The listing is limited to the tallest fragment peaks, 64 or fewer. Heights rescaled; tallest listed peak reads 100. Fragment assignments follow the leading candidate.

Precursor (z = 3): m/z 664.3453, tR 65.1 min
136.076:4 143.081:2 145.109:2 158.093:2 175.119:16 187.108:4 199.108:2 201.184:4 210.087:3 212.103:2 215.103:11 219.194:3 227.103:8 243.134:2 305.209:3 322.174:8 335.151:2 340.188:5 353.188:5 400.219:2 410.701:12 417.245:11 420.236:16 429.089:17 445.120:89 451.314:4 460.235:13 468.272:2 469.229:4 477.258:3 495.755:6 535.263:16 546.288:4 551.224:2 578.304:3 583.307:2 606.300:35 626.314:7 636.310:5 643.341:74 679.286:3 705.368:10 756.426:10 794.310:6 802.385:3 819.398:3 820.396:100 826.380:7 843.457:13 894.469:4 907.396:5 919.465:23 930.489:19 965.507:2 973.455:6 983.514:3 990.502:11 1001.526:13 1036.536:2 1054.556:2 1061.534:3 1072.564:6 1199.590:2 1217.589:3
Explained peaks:
| m/z | ion |
|---|---|
| 143.081 | int AA |
| 158.093 | y1-NH3 |
| 175.119 | y1 |
| 187.108 | int VD-CO |
| 199.108 | int PE-CO |
| 215.103 | int VD |
| 227.103 | int PE |
| 243.134 | int EL |
| 305.209 | cleaved tag |
| 322.174 | y5²⁺ |
| 340.188 | int IPE |
| 400.219 | y3-NH3 |
| 417.245 | y3 |
| 420.236 | b1 |
| 469.229 | int PELE |
| 477.258 | b2 |
| 546.288 | y4 |
| 578.304 | a3 |
| 606.300 | b3 |
| 626.314 | y5-NH3 |
| 643.341 | y5 |
| 705.368 | b4 |
| 756.426 | y6 |
| 802.385 | b5-H2O |
| 820.396 | b5 |
| 843.457 | y7 |
| 919.465 | b6 |
| 930.489 | y8 |
| 983.514 | y9-H2O |
| 990.502 | b7 |
| 1001.526 | y9 |
| 1054.556 | y10-H2O |
| 1061.534 | b8 |
| 1072.564 | y10 |
| 1217.589 | b10-H2O |
Possible sequences:
1. (+304.21)-DGEVDVAASSIPELER, high, 99%
Modified residues: an iTRAQ 8-plex tag on the N-terminus
Molecular formula: C77[13C]7H139N22[15N]O32
Theoretical neutral mass: 1990.0162 Da
Mass error: -1.1 ppm
Explained intensity: 65%
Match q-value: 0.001
Observed mass: 1990.014 Da
Stretches of unproven order: L14-E15

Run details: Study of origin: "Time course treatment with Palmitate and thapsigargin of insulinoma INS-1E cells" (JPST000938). Organism: Rattus rattus. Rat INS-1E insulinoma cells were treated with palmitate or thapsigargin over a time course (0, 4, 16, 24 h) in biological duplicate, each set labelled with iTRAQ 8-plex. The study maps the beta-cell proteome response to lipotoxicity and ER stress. Experimental condition: material: INS-1E insulinoma cells; strain: INS-1E. The proteins underwent trypsin digestion. The instrument in this experiment was LTQ Orbitrap Velos; ions were fragmented by HCD.